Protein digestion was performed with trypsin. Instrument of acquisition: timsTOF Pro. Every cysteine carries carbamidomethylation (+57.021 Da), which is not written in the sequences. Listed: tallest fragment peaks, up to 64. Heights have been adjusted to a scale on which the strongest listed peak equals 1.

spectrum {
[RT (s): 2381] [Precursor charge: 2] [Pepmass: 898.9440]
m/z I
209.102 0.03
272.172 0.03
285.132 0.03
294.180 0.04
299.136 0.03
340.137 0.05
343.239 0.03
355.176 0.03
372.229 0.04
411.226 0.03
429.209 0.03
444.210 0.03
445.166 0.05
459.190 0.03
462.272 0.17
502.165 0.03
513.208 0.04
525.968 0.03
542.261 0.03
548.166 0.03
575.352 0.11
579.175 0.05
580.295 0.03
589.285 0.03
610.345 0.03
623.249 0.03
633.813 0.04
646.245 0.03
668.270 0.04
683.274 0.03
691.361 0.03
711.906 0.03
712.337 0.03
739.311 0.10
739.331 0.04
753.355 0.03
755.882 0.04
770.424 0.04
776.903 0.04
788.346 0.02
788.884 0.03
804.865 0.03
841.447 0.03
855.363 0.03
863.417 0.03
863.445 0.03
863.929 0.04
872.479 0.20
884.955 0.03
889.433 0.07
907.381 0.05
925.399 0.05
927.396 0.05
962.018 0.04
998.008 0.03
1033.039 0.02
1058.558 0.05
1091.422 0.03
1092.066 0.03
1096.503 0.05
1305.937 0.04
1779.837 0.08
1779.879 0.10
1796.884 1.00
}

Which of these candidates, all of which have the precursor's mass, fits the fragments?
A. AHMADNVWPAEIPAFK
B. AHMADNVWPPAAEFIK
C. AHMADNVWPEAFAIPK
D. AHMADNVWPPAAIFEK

Answer: A
b and y ions matched: 10 for A, 7 for B, 8 for C and 7 for D.

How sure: 0.99
Ions assigned:
- 294.180: y2
- 462.272: y4
- 575.352: y5
- 872.479: y8
- 1058.558: y9
- 863.417: y15++
- 209.102: b2
- 340.137: b3
- 739.311: b7
- 925.399: b8
- 907.381: b8-H2O
- 355.176: int. WPA